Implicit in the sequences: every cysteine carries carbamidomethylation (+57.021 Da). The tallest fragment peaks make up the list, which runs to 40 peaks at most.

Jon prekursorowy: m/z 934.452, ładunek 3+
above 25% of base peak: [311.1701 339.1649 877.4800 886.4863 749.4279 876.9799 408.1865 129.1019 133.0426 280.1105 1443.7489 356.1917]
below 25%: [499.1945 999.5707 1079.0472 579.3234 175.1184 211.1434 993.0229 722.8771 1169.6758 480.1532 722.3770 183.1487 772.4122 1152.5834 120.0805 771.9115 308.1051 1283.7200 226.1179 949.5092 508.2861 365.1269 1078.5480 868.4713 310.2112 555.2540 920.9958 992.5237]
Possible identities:
* (pyro)-QAGVCFGDSGSPLVCNGLIHGIASFVR: very high, 99%
Modified residues: cyclisation to pyroglutamate on the N-terminus
Elemental formula: C122H189N35O37S2
Calculated mass: 2800.3425 Da
Matched intensity: 84%
Taxon: Homo sapiens
Measured neutral mass: 2800.334 Da
Peaks accounted for: 175.12: y1, 508.29: y4, 579.32: y5, 749.43: y7, 886.49: y8, 999.57: y9, 1169.68: y11, 1283.72: y12, 1443.75: y13, 722.38: y13²⁺, 771.91: y14²⁺, 876.98: y16²⁺, 992.52: y19²⁺, 1078.55: y21²⁺, 339.16: b4, 499.19: b5, 868.47: y8-H2O, 311.17: a4, 183.15: internal PL-CO, 211.14: internal PL, 280.11: internal CF-CO, 308.11: internal CF, 310.21: internal PLV, 365.13: internal CFG, 480.15: internal CFGD, 120.08: imm F, 133.04: imm C(cam), 722.88: y13²⁺ iso1, 772.41: y14²⁺ iso1, 877.48: y16²⁺ iso1, 993.02: y19²⁺ iso1, 1079.05: y21²⁺ iso1

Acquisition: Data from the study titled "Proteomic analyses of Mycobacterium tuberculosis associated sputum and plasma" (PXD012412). The study covers Mycobacterium tuberculosis and Homo sapiens. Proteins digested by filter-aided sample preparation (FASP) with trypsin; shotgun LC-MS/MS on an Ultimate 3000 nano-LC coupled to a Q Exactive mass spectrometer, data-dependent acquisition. Proteolytic enzyme: trypsin. Note that the data were acquired on Q Exactive with HCD fragmentation.